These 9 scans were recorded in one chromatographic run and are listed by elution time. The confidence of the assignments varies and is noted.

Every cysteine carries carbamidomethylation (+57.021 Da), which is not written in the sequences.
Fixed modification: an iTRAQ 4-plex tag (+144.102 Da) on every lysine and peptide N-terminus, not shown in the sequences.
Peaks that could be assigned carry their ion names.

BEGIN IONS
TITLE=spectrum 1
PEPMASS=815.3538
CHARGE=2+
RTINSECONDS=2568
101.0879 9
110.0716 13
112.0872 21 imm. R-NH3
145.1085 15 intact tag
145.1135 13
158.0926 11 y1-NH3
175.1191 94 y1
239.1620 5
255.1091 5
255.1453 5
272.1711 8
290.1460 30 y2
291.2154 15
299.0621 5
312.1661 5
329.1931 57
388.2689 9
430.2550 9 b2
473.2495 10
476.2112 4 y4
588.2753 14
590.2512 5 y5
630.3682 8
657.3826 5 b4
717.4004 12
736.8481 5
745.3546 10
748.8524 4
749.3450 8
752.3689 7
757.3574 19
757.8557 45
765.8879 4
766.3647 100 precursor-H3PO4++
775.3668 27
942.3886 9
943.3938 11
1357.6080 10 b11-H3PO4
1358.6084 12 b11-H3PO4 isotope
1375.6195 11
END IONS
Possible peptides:
#1 ERLNSS(ph)ENGEDR | 65%
#2 ERLNS(ph)SENGEDR | 35%
The site of the modification is ambiguous.

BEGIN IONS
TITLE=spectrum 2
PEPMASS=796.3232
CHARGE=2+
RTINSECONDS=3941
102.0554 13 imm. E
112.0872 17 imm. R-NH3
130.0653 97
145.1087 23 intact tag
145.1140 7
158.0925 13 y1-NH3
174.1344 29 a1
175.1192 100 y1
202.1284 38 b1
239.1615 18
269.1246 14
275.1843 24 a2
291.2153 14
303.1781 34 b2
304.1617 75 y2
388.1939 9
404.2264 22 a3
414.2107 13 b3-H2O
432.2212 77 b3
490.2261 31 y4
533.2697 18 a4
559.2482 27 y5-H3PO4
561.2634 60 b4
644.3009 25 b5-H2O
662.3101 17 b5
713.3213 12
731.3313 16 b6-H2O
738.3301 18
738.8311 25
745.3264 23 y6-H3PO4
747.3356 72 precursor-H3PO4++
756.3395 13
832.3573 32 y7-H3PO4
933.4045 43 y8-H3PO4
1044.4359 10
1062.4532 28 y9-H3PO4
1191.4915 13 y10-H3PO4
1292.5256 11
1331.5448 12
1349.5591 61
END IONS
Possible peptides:
#1 GTEETSWS(ph)GEER | 98%
Calculated monoisotopic mass: 1590.6321 Da; Error: -0.2 ppm

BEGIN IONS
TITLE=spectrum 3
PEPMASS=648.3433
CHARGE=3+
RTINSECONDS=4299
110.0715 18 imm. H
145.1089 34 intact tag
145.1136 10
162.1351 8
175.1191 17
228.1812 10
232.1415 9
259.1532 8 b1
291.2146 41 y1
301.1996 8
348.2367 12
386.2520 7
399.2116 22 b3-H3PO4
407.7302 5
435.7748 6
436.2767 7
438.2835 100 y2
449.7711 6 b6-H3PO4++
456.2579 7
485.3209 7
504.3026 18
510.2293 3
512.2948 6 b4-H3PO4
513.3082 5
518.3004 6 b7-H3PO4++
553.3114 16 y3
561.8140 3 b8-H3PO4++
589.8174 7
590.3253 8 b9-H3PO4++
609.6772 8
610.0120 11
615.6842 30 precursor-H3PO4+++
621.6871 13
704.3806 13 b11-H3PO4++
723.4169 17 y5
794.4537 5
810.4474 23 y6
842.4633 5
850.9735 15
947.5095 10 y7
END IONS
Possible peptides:
#1 NGT(ph)LNKHSGIDFK | 99%
Calculated monoisotopic mass: 1942.0039 Da; Error: +2.1 ppm

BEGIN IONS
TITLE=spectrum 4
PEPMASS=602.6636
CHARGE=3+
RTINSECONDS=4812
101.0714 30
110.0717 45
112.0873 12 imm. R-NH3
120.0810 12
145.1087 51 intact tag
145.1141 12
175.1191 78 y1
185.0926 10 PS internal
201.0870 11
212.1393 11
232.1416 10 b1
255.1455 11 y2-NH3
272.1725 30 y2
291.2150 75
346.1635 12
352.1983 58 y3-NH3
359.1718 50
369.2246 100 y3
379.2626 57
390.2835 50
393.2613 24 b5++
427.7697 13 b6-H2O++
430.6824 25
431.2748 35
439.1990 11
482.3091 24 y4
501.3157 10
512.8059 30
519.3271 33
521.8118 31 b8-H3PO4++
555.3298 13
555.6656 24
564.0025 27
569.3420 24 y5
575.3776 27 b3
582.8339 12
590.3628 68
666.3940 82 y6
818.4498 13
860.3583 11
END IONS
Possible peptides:
#1 SAKPLSTS(ph)PSIPPR | 50%
#2 SAKPLS(ph)TSPSIPPR | 45%
#3 SAKPLST(ph)SPSIPPR | 5%
The site of the modification is ambiguous.

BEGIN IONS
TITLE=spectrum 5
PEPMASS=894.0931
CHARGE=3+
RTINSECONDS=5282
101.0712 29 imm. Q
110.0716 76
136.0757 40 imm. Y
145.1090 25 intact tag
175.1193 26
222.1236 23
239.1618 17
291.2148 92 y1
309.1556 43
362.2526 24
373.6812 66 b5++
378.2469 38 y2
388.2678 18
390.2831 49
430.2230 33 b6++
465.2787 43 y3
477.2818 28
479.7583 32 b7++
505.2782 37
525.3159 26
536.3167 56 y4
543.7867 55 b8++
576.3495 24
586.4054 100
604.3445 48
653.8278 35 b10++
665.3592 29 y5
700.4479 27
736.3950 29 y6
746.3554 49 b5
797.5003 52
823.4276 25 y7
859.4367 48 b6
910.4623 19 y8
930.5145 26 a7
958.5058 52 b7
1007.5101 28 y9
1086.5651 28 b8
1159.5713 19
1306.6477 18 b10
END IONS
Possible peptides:
#1 RQDSDLVQYGVTS(ph)PSSAEASSK | 85%
#2 RQDSDLVQYGVT(ph)SPSSAEASSK | 10%
The site of the modification is ambiguous.
Calculated monoisotopic mass: 2679.2633 Da; Error: -2.2 ppm

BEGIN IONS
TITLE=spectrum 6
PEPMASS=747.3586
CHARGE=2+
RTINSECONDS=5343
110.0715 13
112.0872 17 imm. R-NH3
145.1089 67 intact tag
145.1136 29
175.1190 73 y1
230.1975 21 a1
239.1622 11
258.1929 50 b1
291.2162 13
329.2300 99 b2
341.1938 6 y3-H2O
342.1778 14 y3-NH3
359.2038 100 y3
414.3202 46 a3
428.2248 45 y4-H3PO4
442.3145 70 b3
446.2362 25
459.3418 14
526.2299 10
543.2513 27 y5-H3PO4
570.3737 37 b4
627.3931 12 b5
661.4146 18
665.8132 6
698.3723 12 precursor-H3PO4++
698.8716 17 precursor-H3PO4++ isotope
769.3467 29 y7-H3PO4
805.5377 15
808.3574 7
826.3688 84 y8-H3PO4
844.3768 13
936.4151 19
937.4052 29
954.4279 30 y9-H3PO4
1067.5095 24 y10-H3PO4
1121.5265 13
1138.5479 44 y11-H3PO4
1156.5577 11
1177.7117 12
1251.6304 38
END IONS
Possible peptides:
#1 LAIQGPEDS(ph)PSR | 99%
Calculated monoisotopic mass: 1492.7045 Da; Error: -1.2 ppm

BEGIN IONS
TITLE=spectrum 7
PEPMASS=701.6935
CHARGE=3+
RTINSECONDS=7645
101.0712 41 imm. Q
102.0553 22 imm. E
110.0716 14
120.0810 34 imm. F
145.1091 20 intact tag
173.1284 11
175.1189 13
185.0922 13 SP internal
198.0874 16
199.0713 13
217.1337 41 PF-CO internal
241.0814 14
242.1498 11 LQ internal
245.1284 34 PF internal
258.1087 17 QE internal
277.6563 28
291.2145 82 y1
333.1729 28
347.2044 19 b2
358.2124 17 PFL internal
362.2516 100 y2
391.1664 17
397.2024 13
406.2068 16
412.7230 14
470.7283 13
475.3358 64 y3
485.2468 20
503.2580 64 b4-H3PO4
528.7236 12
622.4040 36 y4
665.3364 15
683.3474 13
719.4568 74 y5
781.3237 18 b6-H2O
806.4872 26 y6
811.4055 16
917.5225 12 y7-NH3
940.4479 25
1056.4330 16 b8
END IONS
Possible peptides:
#1 TTSS(ph)PTQELQSPFLAK | 75%
#2 TTS(ph)SPTQELQSPFLAK | 20%
The site of the modification is ambiguous.

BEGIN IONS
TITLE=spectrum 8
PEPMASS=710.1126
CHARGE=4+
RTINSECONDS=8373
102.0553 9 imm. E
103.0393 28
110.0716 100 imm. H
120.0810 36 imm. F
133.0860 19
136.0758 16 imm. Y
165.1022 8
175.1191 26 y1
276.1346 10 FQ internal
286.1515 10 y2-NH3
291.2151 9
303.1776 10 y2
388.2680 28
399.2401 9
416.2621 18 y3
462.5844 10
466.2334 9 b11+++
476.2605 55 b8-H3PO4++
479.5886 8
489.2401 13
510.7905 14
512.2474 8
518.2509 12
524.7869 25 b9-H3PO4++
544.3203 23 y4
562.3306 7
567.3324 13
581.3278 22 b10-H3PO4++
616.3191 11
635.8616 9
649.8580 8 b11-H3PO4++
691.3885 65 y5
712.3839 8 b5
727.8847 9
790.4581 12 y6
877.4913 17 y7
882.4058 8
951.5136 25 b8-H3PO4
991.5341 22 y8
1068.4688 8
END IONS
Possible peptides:
#1 GRPEQLGS(ph)PLHSSYLNSVFQLQR | 99%
Calculated monoisotopic mass: 2836.4143 Da; Error: +2.5 ppm

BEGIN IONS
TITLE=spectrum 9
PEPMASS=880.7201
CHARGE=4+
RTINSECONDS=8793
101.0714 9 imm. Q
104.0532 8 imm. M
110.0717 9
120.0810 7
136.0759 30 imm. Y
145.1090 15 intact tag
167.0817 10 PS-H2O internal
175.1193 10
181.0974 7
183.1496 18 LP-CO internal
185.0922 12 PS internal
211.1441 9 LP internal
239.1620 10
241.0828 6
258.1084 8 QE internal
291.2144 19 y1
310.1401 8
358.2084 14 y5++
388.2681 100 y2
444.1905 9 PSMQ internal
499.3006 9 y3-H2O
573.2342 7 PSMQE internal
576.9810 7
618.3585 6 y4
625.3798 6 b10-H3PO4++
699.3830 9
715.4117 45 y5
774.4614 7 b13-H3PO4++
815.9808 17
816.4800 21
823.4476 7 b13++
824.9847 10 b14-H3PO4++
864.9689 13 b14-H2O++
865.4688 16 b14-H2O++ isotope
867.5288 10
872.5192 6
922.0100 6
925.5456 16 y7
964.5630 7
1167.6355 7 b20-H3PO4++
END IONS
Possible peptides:
#1 AVRPTRLS(ph)LEGLQTLPSMQEYPLPTEPK | 70%
#2 AVRPT(ph)RLSLEGLQTLPSMQEYPLPTEPK | 20%
The site of the modification is ambiguous.

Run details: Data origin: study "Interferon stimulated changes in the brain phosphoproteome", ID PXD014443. The sample comes from Mus musculus. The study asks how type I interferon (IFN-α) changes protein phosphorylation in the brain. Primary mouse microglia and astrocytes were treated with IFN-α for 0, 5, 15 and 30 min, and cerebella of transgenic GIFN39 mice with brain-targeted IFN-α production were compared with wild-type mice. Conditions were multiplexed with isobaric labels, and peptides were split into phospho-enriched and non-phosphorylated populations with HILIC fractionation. Sample details: material: primary astrocytes; extract: singly phosphorylated peptides; fraction: 2. Protease used: trypsin. Tandem mass spectra were obtained on Q Exactive.